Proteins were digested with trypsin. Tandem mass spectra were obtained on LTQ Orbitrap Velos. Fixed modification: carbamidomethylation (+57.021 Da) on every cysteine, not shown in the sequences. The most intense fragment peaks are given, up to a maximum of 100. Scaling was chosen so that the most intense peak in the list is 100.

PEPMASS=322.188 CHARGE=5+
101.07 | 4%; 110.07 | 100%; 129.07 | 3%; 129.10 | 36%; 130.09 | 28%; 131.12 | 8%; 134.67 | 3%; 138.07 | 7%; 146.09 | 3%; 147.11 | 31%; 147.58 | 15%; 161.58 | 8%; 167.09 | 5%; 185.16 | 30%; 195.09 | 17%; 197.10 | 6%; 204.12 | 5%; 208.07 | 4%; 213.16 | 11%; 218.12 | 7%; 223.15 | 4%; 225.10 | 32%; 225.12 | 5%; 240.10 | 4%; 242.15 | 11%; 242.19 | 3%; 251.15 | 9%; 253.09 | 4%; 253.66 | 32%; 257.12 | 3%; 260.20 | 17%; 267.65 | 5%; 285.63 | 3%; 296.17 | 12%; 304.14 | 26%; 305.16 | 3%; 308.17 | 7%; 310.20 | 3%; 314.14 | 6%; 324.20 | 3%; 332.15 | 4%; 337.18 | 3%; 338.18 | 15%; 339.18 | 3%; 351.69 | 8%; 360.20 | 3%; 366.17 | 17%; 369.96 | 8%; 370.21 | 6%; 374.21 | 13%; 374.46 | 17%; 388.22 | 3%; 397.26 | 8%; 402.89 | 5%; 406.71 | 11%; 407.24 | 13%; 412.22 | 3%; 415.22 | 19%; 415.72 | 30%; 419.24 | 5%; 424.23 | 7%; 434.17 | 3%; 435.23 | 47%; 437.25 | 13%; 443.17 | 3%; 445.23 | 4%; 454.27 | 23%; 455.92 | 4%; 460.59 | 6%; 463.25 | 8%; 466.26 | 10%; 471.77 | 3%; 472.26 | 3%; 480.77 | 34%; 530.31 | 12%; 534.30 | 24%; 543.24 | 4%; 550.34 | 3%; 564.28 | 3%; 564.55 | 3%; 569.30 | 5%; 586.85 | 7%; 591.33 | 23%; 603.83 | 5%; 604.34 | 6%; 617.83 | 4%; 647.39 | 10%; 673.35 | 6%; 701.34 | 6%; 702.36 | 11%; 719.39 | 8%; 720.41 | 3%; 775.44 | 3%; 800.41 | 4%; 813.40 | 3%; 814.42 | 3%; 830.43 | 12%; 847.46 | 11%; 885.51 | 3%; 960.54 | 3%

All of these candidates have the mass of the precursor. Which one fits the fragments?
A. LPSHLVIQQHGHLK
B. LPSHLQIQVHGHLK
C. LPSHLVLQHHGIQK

Chosen: A (LPSHLVIQQHGHLK). Matched b and y ions per candidate: 20 for A, 12 for B and 16 for C.

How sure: 99%
Peak identities: y1 +K 147.11; y2 +L 260.20; y3 +H 397.26; y4 +G 454.27; y5 +H 591.33; y5 2+ 296.17; y6 +Q 719.39; y6 2+ 360.20; y7 +Q 847.46; y7 2+ 424.23; y8 +I 960.54; y8 2+ 480.77; y9 2+ +V 530.31; y10 2+ +L 586.85; y11 3+ +H 437.25; y12 3+ +S 466.26; b4 435.23; b4 2+ 218.12; b6 +LV 647.39; b6 2+ 324.20; y1-H2O 129.10; y1-NH3 130.09; y2-H2O 242.19; y6-NH3 702.36; y6-NH3 2+ 351.69; y7-NH3 830.43; y7-NH3 2+ 415.72; y8-NH3 2+ 472.26; a4 407.24; internal HG-CO 167.09; internal LV-CO 185.16; internal HG 195.09; internal SH-CO 197.10; internal LV 213.16; internal HL-CO 223.15; internal SH 225.10; internal IQ 242.15; internal HL 251.15; internal QQ 257.12; internal GHL 308.17; internal HGH 332.15; internal SHL 338.18; internal IQQ 370.21; internal PSHLV 534.30; imm Q 101.07; imm H 110.07